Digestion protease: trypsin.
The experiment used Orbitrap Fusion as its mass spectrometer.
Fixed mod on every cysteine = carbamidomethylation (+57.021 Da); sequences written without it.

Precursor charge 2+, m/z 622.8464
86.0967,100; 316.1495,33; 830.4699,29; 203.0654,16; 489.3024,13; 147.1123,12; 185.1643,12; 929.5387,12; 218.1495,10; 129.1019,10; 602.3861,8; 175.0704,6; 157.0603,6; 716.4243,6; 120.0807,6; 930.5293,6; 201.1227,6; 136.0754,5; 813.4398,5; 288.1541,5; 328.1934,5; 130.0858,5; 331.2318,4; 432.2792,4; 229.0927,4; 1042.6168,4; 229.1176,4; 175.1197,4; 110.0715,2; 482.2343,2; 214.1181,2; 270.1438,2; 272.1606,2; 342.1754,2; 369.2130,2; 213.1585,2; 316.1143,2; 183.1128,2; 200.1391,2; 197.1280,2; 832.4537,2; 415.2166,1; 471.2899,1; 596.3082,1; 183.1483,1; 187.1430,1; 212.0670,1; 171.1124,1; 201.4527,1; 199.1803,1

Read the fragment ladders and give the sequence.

Neutral mass 1243.678 Da (precursor m/z 622.8464, 2+).

The y-ion series, read from the C-terminus, with a start of 19.018 (water plus a proton):
y1 147.1123: +128.0945 = K
y2 218.1495: +71.0372 = A
y3 331.2318: +113.0823 = L/I
y4 432.2792: +101.0474 = T
y5 489.3024: +57.0232 = G
y6 602.3861: +113.0837 = L/I
y7 716.4243: +114.0382 = N
y8 830.4699: +114.0456 = N
y9 929.5387: +99.0688 = V
y10 1042.6168: +113.0781 = L/I
Going from the last y ion to the whole peptide (MH+): 202.07 = perhaps A + M, or D + S (order unknown)

b ions: N-terminus first, starting mass one proton (1.007):
b2 203.0654: +202.0581 = perhaps A + M, or D + S (order unknown)
b3 316.1495: +113.0841 = L/I
b4 415.2166: +99.0671 = V

That gives [gap 202.0581]LVNNLGTLAK; these steps do not settle the rest. Mass does not tell L from I, so L stands for either.

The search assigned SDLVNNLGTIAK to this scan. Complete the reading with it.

The gap of 202.0581 is SD, calculated 202.059.
Peptide mass: 1243.677 Da (calculated).

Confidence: firm
Peak identities: {"147.1123": "y1", "218.1495": "y2", "331.2318": "y3", "432.2792": "y4", "489.3024": "y5", "602.3861": "y6", "716.4243": "y7", "830.4699": "y8", "929.5387": "y9", "1042.6168": "y10", "203.0654": "b2", "316.1495": "b3", "415.2166": "b4", "129.1019": "y1-H2O", "130.0858": "y1-NH3", "200.1391": "y2-H2O", "201.1227": "y2-NH3", "471.2899": "y5-H2O", "813.4398": "y8-NH3", "175.0704": "a2", "288.1541": "a3", "171.1124": "internal-LG", "185.1643": "internal-LV-CO", "213.1585": "internal-LV", "214.1181": "internal-VN", "229.0927": "internal-NN", "229.1176": "internal-DL", "272.1606": "internal-LGT", "342.1754": "internal-NNL", "86.0967": "immonium L/I"}